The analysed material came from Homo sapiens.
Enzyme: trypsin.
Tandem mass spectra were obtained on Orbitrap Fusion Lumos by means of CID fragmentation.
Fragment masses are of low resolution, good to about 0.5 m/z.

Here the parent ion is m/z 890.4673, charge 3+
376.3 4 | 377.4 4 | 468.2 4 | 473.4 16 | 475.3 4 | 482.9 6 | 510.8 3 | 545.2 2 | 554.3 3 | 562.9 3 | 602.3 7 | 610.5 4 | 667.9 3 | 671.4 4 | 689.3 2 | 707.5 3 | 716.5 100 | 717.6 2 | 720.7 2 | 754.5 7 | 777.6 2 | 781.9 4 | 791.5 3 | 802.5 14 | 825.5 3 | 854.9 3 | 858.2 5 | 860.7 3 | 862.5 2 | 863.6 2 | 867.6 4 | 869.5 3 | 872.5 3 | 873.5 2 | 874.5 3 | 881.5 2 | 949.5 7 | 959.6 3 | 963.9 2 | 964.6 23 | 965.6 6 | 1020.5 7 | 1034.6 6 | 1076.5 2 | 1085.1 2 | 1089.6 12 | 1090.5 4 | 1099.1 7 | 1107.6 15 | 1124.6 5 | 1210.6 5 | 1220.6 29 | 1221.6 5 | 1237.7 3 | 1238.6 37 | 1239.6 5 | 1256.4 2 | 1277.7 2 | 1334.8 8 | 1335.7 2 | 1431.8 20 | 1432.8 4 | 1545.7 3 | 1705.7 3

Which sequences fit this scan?
[TMT6plex]-QEDSLFASMPPLC[Carbamidomethyl]PIGSHPK[TMT6plex]
Estimated probability: 99%

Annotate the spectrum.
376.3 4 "y1" | 377.4 4 "unassigned" | 468.2 4 "unassigned" | 473.4 16 "y2" | 475.3 4 "unassigned" | 482.9 6 "y7(2+)" | 510.8 3 "unassigned" | 545.2 2 "unassigned" | 554.3 3 "unassigned" | 562.9 3 "y8(2+)" | 602.3 7 "b3" | 610.5 4 "y3" | 667.9 3 "y10(2+)" | 671.4 4 "b4-H2O" | 689.3 2 "b4" | 707.5 3 "unassigned" | 716.5 100 "y11(2+)" | 717.6 2 "unassigned" | 720.7 2 "unassigned" | 754.5 7 "y5" | 777.6 2 "unassigned" | 781.9 4 "y12(2+)" | 791.5 3 "unassigned" | 802.5 14 "b5" | 825.5 3 "y13(2+)" | 854.9 3 "unassigned" | 858.2 5 "unassigned" | 860.7 3 "unassigned" | 862.5 2 "unassigned" | 863.6 2 "unassigned" | 867.6 4 "y6" | 869.5 3 "unassigned" | 872.5 3 "unassigned" | 873.5 2 "unassigned" | 874.5 3 "unassigned" | 881.5 2 "unassigned" | 949.5 7 "b6" | 959.6 3 "unassigned" | 963.9 2 "unassigned" | 964.6 23 "y7" | 965.6 6 "y7 isotope" | 1020.5 7 "b7" | 1034.6 6 "y17(2+)" | 1076.5 2 "unassigned" | 1085.1 2 "unassigned" | 1089.6 12 "b8-H2O" | 1090.5 4 "b8-H2O isotope" | 1099.1 7 "b18(2+)" | 1107.6 15 "b8" | 1124.6 5 "y8" | 1210.6 5 "a9" | 1220.6 29 "b9-H2O" | 1221.6 5 "unassigned" | 1237.7 3 "y9" | 1238.6 37 "b9" | 1239.6 5 "b9 isotope" | 1256.4 2 "unassigned" | 1277.7 2 "unassigned" | 1334.8 8 "y10" | 1335.7 2 "unassigned" | 1431.8 20 "y11" | 1432.8 4 "unassigned" | 1545.7 3 "b12" | 1705.7 3 "b13"

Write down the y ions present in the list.
y1, y2, y3, y5, y6, y7, y8, y9, y10, y11, y12, y13 and y17.

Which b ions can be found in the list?
b3, b4, b5, b6, b7, b8, b9, b12, b13 and b18.

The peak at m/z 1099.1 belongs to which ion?
You are looking at b18(2+) at m/z 1099.1, which corresponds to the first 18 residues (QEDSLFASMPPLCPIGSH), charge 2+.